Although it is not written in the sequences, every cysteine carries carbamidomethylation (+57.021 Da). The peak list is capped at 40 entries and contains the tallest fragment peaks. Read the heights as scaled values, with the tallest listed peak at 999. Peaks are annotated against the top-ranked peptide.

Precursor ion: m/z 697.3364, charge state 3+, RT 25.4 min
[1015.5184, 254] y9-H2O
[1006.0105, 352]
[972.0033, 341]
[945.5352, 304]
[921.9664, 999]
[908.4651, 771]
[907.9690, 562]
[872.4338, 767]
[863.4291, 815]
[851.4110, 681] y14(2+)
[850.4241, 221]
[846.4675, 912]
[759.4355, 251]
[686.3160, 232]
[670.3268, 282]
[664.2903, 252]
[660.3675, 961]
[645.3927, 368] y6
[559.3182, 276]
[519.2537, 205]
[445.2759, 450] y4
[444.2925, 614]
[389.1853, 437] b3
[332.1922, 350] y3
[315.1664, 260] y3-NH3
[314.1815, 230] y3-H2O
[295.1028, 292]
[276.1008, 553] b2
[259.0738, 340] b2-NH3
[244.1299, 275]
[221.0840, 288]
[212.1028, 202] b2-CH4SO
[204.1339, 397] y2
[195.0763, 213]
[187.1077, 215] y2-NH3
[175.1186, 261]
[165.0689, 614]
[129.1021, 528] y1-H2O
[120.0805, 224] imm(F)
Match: M[+15.9949]QIFYDKDCDLSIIQGK (0.90)
Modifications: oxidation on M1 | Molecular formula: C91H144N22O30S2 | Theoretical neutral mass: 2088.9860 Da | Precursor mass error: +0.6 ppm | Cleavages seen: 6 of 16 | Precursor neutral mass: 2088.987 Da

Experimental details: Sample conditions: material: biological traces on historical clothing; extract: SDS-PAGE single band, trypsin digest. Digestion of the proteins employed trypsin. Instrument = Orbitrap Astral.